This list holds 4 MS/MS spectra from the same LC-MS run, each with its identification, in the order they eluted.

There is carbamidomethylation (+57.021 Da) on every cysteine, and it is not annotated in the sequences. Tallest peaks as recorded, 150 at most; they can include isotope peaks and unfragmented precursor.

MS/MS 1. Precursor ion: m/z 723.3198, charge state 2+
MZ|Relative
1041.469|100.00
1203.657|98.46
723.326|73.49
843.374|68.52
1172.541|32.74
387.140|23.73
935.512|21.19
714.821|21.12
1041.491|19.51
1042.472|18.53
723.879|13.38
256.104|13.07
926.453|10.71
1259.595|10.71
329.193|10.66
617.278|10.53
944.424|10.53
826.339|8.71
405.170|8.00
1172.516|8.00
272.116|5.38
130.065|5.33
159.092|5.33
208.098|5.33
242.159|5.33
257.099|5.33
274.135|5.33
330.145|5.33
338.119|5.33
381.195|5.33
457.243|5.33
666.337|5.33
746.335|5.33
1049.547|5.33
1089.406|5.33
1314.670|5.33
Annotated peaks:
159.09  immonium W
256.10  b2-H2O
329.19  y3
330.15  int. MPT
387.14  b3-H2O
457.24  y4
617.28  y5
746.34  y6
826.34  y7-NH3
843.37  y7
944.42  y8
1041.47  y9
1042.47  y9 13C
1172.52  y10
Rank 1: WSMPTPECQPGR, probability 99%
Molecular formula: C61H92N18O19S2 | Cleavages seen: 8 of 11

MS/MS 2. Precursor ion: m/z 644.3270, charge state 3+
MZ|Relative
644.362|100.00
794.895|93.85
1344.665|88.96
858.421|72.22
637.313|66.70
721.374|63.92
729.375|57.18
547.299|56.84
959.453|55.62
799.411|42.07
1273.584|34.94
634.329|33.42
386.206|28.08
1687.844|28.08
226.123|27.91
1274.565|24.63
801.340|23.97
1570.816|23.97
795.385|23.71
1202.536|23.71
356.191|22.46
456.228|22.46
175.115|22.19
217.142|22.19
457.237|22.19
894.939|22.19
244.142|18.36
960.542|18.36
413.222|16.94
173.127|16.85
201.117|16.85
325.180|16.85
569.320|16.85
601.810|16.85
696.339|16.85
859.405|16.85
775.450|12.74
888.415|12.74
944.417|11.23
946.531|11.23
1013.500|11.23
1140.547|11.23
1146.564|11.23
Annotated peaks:
226.12  b3-H2O
456.23  b5-H2O
547.30  y5
569.32  b6-H2O
634.33  y6
637.31  y12++
721.37  y7
729.38  y14++
794.90  y15++
858.42  y8
894.94  y17++
959.45  y9
1273.58  y12
1344.67  y13
1687.84  y16
Rank 1: AATVMLAAGWTHSSPAGFR, probability 99%
Molecular formula: C86H131N25O24S | Cleavages seen: 11 of 18

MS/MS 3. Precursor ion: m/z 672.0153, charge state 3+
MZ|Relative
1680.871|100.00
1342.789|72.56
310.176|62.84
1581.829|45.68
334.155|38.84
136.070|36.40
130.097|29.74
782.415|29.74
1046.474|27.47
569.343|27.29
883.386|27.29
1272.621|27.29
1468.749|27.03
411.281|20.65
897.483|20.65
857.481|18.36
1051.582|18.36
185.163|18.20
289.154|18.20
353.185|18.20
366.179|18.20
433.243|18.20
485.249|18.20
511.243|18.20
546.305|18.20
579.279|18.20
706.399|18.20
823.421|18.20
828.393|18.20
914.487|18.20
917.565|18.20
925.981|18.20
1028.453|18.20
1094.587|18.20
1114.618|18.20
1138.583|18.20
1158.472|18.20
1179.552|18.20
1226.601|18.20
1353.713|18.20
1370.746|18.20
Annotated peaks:
310.18  y2
433.24  b4
897.48  y16++
914.49  y7
925.98  y17++
1138.58  y9
1680.87  y15
Rank 1: YGIVLDAGSSHTNLYIYK, probability 90%
Molecular formula: C93H140N22O28 | Cleavages seen: 7 of 17

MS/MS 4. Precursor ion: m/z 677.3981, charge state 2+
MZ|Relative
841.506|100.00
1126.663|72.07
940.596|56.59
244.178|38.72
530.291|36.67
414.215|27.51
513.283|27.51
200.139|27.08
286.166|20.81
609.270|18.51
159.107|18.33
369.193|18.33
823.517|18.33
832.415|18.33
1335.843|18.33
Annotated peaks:
200.14  a2
414.22  b3
513.28  b4
530.29  y5
823.52  y8-H2O
841.51  y8
940.60  y9
1126.66  y10
Rank 1: NLWVLVVGQTPK, probability 90%
Molecular formula: C64H104N16O16 | Cleavages seen: 4 of 11

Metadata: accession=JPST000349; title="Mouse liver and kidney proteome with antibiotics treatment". This one is from Mus musculus. Liver and kidney membrane fractions (crude and plasma membrane), digested and analysed on a TripleTOF 5600 in information-dependent acquisition mode. Sample conditions: material: kidney. Proteins were digested with trypsin. Instrument used: TripleTOF 5600.